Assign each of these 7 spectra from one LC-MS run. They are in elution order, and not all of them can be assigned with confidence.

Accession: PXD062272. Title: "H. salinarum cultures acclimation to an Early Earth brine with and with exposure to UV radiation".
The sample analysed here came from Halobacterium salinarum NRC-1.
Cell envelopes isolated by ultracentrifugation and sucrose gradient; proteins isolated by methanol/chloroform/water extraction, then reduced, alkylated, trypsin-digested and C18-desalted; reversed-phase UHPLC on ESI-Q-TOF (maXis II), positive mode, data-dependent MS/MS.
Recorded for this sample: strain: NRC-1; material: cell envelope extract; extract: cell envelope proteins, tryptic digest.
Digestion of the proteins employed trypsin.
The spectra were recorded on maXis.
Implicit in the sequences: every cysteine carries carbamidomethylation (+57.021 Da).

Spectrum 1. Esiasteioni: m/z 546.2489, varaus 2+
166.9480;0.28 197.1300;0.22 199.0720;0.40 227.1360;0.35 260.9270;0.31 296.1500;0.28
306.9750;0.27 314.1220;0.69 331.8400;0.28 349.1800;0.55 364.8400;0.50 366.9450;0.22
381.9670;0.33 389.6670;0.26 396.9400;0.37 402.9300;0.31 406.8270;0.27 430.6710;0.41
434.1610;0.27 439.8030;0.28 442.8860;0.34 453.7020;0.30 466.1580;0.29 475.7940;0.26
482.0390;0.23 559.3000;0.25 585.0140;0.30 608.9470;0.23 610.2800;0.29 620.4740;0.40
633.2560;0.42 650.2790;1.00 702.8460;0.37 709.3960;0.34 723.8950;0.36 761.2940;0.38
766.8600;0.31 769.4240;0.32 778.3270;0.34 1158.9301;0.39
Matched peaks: 349.1800 = y3 +SSR | 650.2790 = y6 +DAD | 778.3270 = y7 +Q | 389.6670 = y7^2+ | 633.2560 = y6-NH3 | 761.2940 = y7-NH3 | 610.2800 = b6-H2O
Candidates, best first:
1. ELAQDADSSR: possible
Precursor neutral mass: 1090.483 Da

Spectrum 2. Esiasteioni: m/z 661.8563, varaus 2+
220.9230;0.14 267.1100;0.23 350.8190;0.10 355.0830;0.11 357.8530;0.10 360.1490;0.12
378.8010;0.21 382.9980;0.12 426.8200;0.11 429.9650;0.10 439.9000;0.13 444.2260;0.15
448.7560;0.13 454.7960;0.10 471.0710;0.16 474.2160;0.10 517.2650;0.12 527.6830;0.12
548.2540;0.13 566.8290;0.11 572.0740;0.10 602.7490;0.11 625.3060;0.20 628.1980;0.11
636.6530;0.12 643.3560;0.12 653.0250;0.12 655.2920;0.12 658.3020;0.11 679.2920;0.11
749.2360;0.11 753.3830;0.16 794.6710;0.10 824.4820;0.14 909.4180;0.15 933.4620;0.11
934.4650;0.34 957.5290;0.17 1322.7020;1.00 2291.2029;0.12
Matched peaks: 957.5290 = y9 | 1322.7020 = prec
Candidates, best first:
1. VEHLEGEVAALR: possible
Precursor neutral mass: 1321.698 Da

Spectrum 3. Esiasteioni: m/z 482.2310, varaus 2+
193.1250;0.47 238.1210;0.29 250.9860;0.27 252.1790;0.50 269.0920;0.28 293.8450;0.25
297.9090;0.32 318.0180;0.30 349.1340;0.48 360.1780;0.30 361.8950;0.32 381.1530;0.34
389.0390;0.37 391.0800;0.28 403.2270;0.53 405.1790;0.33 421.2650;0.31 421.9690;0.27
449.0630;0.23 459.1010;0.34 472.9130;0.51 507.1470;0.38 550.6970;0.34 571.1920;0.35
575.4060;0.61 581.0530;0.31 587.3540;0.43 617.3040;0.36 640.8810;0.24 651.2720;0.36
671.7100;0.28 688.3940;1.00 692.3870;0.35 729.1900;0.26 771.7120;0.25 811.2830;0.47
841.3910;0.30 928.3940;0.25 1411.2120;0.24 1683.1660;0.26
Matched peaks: 403.2270 = y3 +DLR | 587.3540 = y5 +LA | 688.3940 = y6 +T
Candidates, best first:
1. DCTLADLR: possible
Precursor neutral mass: 962.447 Da

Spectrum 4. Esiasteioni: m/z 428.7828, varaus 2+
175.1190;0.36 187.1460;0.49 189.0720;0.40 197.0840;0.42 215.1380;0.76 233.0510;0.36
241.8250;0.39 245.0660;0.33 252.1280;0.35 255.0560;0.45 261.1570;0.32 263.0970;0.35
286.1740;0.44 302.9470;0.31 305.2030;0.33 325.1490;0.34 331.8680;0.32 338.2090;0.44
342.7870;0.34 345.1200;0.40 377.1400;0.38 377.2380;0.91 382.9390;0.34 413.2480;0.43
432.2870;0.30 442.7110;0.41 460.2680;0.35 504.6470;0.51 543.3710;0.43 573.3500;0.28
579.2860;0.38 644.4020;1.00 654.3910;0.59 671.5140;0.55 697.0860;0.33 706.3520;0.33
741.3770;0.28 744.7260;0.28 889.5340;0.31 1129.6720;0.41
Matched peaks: 175.1190 = y1 +R | 543.3710 = y5 | 644.4020 = y6 +T | 413.2480 = y4-NH3
Candidates, best first:
1. VLTLALAR: likely
Precursor neutral mass: 855.551 Da

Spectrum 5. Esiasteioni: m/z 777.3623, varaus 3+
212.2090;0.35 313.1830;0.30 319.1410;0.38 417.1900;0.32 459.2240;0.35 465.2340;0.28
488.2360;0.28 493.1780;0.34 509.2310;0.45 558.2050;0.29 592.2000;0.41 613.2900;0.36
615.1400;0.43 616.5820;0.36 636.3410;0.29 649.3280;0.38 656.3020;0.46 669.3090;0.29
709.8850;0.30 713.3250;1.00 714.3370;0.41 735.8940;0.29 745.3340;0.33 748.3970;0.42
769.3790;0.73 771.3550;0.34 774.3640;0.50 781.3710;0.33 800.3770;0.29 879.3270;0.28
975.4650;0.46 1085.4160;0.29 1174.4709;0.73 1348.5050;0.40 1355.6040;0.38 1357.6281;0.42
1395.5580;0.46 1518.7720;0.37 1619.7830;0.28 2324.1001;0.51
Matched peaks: 509.2310 = y4 | 656.3020 = y5 +F | 713.3250 = y6 +G | 975.4650 = y8 +YV | 488.2360 = y8^2+ | 1355.6040 = b13 | 649.3280 = y6-CH4SO | 748.3970 = y7-CH4SO | 745.3340 = b8-NH3 | 771.3550 = prec-H2O^3+ | 319.1410 = int GFN
Candidates, best first:
1. TVNSSSVSTIDTYYVGFNM[+15.9949]TK: possible
Precursor neutral mass: 2329.065 Da

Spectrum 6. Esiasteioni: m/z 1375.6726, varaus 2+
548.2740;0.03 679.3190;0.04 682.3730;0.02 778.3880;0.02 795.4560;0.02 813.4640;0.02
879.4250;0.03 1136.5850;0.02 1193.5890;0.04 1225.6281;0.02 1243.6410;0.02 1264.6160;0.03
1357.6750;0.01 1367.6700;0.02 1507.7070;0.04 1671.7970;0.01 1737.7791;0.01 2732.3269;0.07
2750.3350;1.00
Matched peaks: 548.2740 = y5 | 679.3190 = y6 +M | 778.3880 = y7 +V | 879.4250 = y8 +T | 1136.5850 = y11 +GSL | 1193.5890 = y12 +G | 1264.6160 = y13 +A | 1507.7070 = y16 +GGE | 1737.7791 = y18 +TE | 813.4640 = b8 | 1243.6410 = b12 | 1357.6750 = b14 +GG | 1671.7970 = b18 | 682.3730 = b7-H2O | 795.4560 = b8-H2O | 1225.6281 = b12-H2O | 2750.3350 = prec
Candidates, best first:
1. LVDGLTTIEATEGGEAGGSLTVMGTTNR: probable
Precursor error: -4.9 ppm
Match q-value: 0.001
Precursor neutral mass: 2749.331 Da

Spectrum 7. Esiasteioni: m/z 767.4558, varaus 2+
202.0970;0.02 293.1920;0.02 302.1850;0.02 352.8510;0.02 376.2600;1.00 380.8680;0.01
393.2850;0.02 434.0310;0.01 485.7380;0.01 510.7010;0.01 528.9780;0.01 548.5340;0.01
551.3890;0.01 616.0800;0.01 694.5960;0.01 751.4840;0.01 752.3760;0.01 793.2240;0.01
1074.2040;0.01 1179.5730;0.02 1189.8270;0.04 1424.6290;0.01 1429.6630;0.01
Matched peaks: none
Candidates, best first: no peptide assigned
Precursor neutral mass: 1532.897 Da